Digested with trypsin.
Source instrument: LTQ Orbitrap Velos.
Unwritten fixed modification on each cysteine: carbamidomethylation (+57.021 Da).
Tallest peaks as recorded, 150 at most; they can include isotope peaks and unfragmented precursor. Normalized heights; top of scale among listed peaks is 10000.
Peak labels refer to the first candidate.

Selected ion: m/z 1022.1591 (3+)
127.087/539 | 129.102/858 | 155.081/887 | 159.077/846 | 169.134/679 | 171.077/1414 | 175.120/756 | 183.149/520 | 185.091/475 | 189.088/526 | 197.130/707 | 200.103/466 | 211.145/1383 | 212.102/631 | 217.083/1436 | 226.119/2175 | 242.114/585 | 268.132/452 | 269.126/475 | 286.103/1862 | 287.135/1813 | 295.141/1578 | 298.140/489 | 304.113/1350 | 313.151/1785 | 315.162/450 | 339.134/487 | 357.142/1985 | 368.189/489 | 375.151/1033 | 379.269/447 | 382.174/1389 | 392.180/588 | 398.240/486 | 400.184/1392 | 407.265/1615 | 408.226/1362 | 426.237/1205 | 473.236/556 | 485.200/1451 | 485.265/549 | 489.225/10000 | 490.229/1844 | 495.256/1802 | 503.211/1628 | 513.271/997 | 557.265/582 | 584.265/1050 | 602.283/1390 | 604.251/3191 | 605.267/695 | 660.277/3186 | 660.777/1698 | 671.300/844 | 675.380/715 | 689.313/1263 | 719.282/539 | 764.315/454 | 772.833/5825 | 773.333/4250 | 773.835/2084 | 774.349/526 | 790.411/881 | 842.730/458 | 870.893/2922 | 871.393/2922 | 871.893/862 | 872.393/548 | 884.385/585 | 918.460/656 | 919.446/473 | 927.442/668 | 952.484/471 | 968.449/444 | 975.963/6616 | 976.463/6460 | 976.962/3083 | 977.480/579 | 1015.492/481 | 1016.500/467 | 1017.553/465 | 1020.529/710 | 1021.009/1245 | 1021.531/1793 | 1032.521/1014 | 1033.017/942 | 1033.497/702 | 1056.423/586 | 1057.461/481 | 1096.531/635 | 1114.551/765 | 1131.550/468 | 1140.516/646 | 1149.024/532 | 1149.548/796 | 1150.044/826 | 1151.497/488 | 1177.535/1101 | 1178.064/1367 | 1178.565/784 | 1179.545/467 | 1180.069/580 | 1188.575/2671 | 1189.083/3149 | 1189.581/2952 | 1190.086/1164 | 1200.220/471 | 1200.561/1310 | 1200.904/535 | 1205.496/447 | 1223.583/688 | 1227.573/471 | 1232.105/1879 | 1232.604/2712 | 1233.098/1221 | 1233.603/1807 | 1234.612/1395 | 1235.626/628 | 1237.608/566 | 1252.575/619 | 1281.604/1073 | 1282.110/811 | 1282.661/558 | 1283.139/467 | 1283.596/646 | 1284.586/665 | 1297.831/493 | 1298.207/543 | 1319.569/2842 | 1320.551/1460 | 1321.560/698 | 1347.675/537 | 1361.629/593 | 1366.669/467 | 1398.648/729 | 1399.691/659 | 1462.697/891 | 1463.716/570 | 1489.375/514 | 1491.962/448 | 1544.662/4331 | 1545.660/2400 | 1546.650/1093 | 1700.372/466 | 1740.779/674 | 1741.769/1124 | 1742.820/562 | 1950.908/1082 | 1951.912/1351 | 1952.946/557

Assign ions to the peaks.
175.120 is y1 | 489.225 is y4 | 604.251 is y5 | 719.282 is y6 | 1319.569 is y11 | 660.277 is y11++ | 1544.662 is y13 | 772.833 is y13++ | 1740.779 is y15 | 870.893 is y15++ | 927.442 is y16++ | 1950.908 is y17 | 975.963 is y17++ | 1032.521 is y18++ | 1188.575 is y21++ | 1232.105 is y22++ | 217.083 is b2 | 304.113 is b3 | 375.151 is b4 | 503.211 is b5 | 602.283 is b6 | 689.313 is b7 | 1114.551 is b11 | 764.315 is y13-NH3++ | 1131.550 is y20-NH3++ | 1180.069 is y21-NH3++ | 1223.583 is y22-NH3++ | 286.103 is b3-H2O | 357.142 is b4-H2O | 485.200 is b5-H2O | 584.265 is b6-H2O | 671.300 is b7-H2O | 1096.531 is b11-H2O | 189.088 is a2 | 127.087 is internal GP-CO | 155.081 is internal GP | 159.077 is internal SA | 169.134 is internal PV-CO | 183.149 is internal IP-CO | 185.091 is internal SP | 197.130 is internal PV | 200.103 is internal AQ | 211.145 is internal IP | 212.102 is internal PN | 226.119 is internal PQ | 269.126 is internal SAQ-H2O | 287.135 is internal SAQ | 295.141 is internal PNT-H2O | 313.151 is internal PNT | 400.184 is internal SPNT | 407.265 is internal PLPV | 426.237 is internal PNTI | 490.229 is y4 M+1 | 660.777 is y11++ M+1 | 773.333 is y13++ M+1 | 773.835 is y13++ M+2 | 871.393 is y15++ M+1 | 871.893 is y15++ M+2 | 872.393 is y15++ M+3 | 976.463 is y17++ M+1 | 976.962 is y17++ M+2 | 1033.017 is y18++ M+1 | 1189.083 is y21++ M+1 | 1189.581 is y21++ M+2 | 1190.086 is y21++ M+3 | 1232.604 is y22++ M+1 | 1233.098 is y22++ M+2 | 1233.603 is y22++ M+3 | 1545.660 is y13 M+1 | 1741.769 is y15 M+1 | 1951.912 is y17 M+1

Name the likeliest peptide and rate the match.
SESAQVSPNTIPLPVPQPNTCKDN(+0.98)GPCR - 0.99

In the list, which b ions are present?
b2, b3, b4, b5, b6, b7 and b11.